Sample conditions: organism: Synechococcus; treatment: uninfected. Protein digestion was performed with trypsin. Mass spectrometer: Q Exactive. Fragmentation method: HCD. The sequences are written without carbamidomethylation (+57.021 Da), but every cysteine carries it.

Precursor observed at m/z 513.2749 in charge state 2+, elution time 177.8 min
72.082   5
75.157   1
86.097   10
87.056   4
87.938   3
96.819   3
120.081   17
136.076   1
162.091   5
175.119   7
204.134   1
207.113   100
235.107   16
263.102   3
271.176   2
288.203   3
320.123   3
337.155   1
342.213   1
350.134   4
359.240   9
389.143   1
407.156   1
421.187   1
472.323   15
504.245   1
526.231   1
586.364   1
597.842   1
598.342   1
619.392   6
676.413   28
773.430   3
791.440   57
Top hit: SFDGFLALR [confident]
Calculated mass: 1024.5342 Da
Mass error: +1.0 ppm
Explained intensity: 90%
Bonds covered: 7 of 8
Specificity: one end was not made by the enzyme
Order not fixed by the main ion series: S1-F2
What each peak is: {"imm(L/I)": 86.10, "imm(F)": 120.08, "y1": 175.12, "a2": 207.11, "b2": 235.11, "int. FD": 263.10, "y2-NH3": 271.18, "y2": 288.20, "int. FDG": 320.12, "y3-NH3": 342.21, "b3": 350.13, "y3": 359.24, "b4-H2O": 389.14, "b4": 407.16, "y4": 472.32, "y5": 619.39, "y6": 676.41, "y7-H2O": 773.43, "y7": 791.44}